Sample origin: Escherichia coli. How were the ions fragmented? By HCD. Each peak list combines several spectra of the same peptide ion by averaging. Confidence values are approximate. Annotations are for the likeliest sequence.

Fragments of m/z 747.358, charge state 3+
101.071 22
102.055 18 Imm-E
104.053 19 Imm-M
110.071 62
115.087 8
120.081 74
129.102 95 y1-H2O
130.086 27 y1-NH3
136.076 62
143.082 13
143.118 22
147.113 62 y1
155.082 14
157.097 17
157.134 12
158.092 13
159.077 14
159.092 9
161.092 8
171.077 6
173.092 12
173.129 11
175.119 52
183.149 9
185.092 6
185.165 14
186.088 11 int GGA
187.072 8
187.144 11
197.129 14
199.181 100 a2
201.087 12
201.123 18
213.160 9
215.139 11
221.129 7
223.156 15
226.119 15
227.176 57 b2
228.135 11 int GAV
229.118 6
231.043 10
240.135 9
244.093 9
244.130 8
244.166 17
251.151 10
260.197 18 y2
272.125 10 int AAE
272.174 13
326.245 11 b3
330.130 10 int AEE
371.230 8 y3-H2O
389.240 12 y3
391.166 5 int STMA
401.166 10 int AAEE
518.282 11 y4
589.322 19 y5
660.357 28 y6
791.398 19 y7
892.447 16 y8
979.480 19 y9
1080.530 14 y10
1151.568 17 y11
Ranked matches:
1. IIVAC(gsh)GGAVATSTMAAEEIK	99%
Monoisotopic mass: 2239.0534 Da
Share of listed intensity explained: 49%
Protein match: PTS system galactitol-specific EIIB component (gatB, P37188)
Residues: 5-24